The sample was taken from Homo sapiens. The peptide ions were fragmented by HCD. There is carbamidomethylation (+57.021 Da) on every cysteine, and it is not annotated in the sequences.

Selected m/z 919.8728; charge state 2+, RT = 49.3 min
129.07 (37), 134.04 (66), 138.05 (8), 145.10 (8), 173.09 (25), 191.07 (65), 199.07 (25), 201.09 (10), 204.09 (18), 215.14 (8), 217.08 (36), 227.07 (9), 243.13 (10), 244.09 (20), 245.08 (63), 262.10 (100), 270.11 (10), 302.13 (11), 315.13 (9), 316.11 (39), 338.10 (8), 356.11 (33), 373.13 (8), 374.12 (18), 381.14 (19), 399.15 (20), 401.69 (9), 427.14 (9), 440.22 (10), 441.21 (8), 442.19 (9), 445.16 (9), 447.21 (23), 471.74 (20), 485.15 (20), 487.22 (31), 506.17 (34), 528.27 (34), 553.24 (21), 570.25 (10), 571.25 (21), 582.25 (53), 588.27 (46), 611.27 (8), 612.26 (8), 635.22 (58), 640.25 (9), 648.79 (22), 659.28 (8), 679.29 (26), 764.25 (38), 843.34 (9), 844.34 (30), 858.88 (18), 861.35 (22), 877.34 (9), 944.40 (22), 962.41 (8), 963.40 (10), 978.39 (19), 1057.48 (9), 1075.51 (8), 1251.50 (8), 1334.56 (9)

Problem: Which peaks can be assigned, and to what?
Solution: 262.10 = y(3)+, 134.04 = y(1)+, 191.07 = y(2)+, 245.08 = int. EN[Deamidated], 635.22 = y(6)+, 588.27 = b(6)+, 316.11 = int. N[Deamidated]EA, 764.25 = y(7)+, 129.07 = int. AG, 217.08 = int. EN[Deamidated]-CO, 506.17 = y(5)+, 356.11 = int. EEN[Deamidated]-H2O, 487.22 = b(5)+, 844.34 = b(9)-NH3+, 173.09 = b(2)+, 944.40 = b(10)-H2O+, 861.35 = b(9)+, 244.09 = y(3)-H2O+, 399.15 = b(4)-NH3+, 978.39 = y(9)+, 374.12 = int. EEN[Deamidated], 302.13 = b(3)+, 570.25 = b(6)-H2O+, 201.09 = int. AE, 243.13 = int. LE, 315.13 = int. AEN, 1057.48 = b(11)-H2O+, 877.34 = y(8)+, 445.16 = int. EN[Deamidated]EA, 843.34 = b(9)-H2O+, 227.07 = int. EN[Deamidated]-H2O, 1251.50 = y(12)+, 145.10 = a(2)+, 962.41 = b(10)+, 373.13 = y(4)-H2O+, 215.14 = int. TL

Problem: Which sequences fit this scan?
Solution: TAENATSGETLEEN[Deamidated]EAGD
Probability correct: 0.99

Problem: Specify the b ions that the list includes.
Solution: b2, b3, b5, b6, b9 and b10.

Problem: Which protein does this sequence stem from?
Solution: Proliferation-associated protein 2G4 (PA2G4, Q9UQ80), residues 377 to 394.